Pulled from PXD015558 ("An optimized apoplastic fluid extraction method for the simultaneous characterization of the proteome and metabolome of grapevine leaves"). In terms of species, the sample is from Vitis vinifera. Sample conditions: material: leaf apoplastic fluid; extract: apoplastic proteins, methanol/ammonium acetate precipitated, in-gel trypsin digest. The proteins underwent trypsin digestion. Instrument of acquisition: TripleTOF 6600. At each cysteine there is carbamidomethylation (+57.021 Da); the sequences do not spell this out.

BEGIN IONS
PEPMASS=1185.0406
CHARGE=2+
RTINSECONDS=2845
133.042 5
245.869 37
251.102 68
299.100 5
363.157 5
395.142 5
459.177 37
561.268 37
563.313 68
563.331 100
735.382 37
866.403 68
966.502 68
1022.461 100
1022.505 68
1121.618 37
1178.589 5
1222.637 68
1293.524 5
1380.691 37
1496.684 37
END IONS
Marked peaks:
563.331 → y5
251.102 → b2
866.403 → y8
1022.505 → y10
1222.637 → y12
735.382 → y7
1380.691 → y14
Top candidate: SYAGGSSTYDSATVGVMGDGFIAR
Estimated confidence: highly likely
Alternatives: none close
Modifications: none; Explained intensity: 50%; Bonds covered: 7 of 23; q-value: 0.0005; Precursor neutral mass: 2368.067 Da